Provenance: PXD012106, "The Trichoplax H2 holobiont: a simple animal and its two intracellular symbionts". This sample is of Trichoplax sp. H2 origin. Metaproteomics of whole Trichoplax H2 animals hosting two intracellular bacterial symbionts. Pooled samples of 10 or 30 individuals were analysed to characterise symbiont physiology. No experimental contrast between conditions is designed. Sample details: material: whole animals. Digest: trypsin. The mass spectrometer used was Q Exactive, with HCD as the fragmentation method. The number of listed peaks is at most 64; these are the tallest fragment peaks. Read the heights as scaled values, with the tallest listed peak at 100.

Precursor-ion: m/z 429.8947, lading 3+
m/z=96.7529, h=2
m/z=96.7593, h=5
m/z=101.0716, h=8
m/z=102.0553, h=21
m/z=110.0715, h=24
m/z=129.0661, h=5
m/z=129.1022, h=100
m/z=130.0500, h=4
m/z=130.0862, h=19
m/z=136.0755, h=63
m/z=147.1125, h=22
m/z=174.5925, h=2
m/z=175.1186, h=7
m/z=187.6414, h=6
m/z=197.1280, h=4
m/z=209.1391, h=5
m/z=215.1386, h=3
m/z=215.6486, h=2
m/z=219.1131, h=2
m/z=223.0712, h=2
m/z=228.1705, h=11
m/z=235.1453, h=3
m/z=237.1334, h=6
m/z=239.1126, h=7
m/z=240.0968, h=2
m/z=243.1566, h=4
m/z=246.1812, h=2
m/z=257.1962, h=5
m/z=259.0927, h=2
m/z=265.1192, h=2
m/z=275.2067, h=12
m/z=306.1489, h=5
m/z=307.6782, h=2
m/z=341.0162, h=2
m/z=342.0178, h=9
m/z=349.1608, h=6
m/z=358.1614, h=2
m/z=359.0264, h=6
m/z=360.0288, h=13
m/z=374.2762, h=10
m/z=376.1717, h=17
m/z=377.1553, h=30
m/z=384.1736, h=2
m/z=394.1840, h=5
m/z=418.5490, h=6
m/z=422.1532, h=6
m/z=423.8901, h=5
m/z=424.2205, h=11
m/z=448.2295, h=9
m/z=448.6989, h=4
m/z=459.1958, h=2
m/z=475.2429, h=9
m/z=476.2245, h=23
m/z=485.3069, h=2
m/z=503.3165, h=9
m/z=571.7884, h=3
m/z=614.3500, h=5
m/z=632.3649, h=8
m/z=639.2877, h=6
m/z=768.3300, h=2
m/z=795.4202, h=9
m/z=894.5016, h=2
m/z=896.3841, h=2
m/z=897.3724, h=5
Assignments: 147.11 is y1 +K, 275.21 is y2 +K, 374.28 is y3 +V, 187.64 is y3++, 503.32 is y4 +E, 632.36 is y5 +E, 795.42 is y6 +Y, 894.50 is y7 +V, 394.18 is b3 +QQH, 129.10 is y1-H2O, 130.09 is y1-NH3, 257.20 is y2-H2O, 485.31 is y4-H2O, 243.16 is y4-H2O++, 614.35 is y5-H2O, 307.68 is y5-H2O++, 571.79 is y9-NH3++, 239.11 is b2-H2O, 240.10 is b2-NH3, 376.17 is b3-H2O, 377.16 is b3-NH3, 475.24 is b4-H2O, 476.22 is b4-NH3, 639.29 is b5-NH3, 768.33 is b6-NH3, 384.17 is b6-H2O++, 896.38 is b7-H2O, 897.37 is b7-NH3, 448.70 is b7-H2O++, 101.07 is a1, 423.89 is prec-H2O+++, 424.22 is prec-NH3+++, 209.14 is internal-HV-CO, 228.17 is internal-VK, 237.13 is internal-HV, 259.09 is internal-EE, 358.16 is internal-EEV, 422.15 is internal-YEE, 102.06 is Imm-E, 110.07 is Imm-H, 136.08 is Imm-Y
Putative IDs:
- QQHVYEEVKK | confident, 99%
Mods: none; Formula: C57H90N16O18; Calculated mass: 1286.6619 Da; Error: +0.3 ppm; Explained intensity: 83%; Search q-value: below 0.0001; Source protein: ATP synthase subunit b (TRIADDRAFT_63741, B3RRP7)